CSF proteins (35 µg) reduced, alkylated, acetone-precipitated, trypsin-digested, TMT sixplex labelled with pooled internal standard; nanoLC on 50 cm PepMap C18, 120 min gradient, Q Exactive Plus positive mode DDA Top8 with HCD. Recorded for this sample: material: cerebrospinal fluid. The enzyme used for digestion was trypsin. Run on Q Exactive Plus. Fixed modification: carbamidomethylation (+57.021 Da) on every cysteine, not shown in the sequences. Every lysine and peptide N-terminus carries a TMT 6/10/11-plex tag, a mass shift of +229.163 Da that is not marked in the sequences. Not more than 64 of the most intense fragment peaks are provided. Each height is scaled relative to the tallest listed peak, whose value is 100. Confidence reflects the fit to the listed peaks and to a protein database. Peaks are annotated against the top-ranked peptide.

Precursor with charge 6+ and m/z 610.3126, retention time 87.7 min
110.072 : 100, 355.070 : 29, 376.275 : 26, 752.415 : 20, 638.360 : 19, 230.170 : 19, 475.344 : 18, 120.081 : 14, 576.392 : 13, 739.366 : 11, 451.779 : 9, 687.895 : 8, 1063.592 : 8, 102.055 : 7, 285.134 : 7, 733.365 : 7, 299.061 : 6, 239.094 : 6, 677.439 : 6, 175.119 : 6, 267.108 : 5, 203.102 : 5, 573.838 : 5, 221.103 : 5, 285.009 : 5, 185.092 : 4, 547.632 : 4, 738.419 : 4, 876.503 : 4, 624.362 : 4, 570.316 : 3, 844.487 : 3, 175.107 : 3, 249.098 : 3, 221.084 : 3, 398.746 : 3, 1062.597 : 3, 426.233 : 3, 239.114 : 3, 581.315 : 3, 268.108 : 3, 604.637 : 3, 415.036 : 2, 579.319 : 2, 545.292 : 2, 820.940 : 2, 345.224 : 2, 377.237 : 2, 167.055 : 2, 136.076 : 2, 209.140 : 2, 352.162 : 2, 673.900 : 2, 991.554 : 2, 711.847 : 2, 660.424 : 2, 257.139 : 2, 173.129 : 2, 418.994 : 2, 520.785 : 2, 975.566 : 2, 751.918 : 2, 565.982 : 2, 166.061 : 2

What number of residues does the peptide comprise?
24 residues.

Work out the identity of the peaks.
| m/z | ion |
|---|---|
| 376.275 | y1+ |
| 475.344 | y2+ |
| 576.392 | y3+ |
| 677.439 | y4+ |
| 579.319 | y8++ |
| 545.292 | b2+ |
| 451.779 | b3++ |
| 573.838 | b5++ |
| 638.360 | b6++ |
| 687.895 | b7++ |
| 752.415 | b8++ |
| 820.940 | b9++ |
| 547.632 | b9+++ |
| 581.315 | b10+++ |
| 739.366 | b14+++ |
| 398.746 | y5-H2O++ |
| 520.785 | y7-H2O++ |
| 570.316 | y8-H2O++ |
| 175.107 | internal TT-CO |
| 185.092 | internal TT-H2O |
| 203.102 | internal TT |
| 221.103 | internal HT-H2O |
| 239.114 | internal HT |
| 249.098 | internal EH-H2O |
| 257.139 | internal FH-CO |
| 267.108 | internal EH |
| 285.134 | internal FH |
| 352.162 | internal HVD |
| 102.055 | imm E |
| 110.072 | imm H |
| 120.081 | imm F |
| 230.170 | tag ion |

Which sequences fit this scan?
WEKPFEVEHTTEEDFHVDEHTTVK (99%)
Likely also present: FALVSEVAR [z=2] - y1+ 175.119, y3+ 345.224, b4+ 660.424, y8+ 844.487, b6+ 876.503, b7+ 975.566